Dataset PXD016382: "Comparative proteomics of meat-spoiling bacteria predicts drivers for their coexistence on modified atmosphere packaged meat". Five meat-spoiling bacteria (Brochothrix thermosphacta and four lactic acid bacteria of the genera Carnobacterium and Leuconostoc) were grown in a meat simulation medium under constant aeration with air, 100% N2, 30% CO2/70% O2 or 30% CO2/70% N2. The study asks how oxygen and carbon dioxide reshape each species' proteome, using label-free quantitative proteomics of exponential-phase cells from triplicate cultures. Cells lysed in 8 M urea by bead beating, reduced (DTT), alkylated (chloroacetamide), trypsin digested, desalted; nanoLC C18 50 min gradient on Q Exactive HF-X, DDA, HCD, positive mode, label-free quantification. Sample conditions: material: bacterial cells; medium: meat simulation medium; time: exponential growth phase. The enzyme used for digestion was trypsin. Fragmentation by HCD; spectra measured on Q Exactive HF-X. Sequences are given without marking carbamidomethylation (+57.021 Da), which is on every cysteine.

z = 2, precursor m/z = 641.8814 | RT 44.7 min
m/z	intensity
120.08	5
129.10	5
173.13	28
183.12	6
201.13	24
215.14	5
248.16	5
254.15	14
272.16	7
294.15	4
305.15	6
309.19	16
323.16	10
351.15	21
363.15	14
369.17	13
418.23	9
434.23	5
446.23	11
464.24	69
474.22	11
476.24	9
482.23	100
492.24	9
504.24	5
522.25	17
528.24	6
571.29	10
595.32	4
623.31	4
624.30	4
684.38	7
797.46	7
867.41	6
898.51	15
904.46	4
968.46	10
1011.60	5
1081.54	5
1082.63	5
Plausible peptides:
  LSALTLIHGETK | 0.99
Chemical formula: C57H99N15O18 | Theoretical neutral mass: 1281.7293 Da | Precursor error: +14.8 ppm | Share of listed intensity explained: 27% | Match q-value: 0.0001 | Measured neutral mass: 1281.748 Da | Stretches of unproven order: L1-S2, G9-E10, T11-K12
Annotated peaks: 129.10 is y1-H2O | 173.13 is a2 | 183.12 is b2-H2O | 201.13 is b2 | 248.16 is y2 | 254.15 is b3-H2O | 272.16 is b3 | 434.23 is y4 | 571.29 is y5 | 684.38 is y6 | 797.46 is y7 | 898.51 is y8 | 1011.60 is y9 | 1082.63 is y10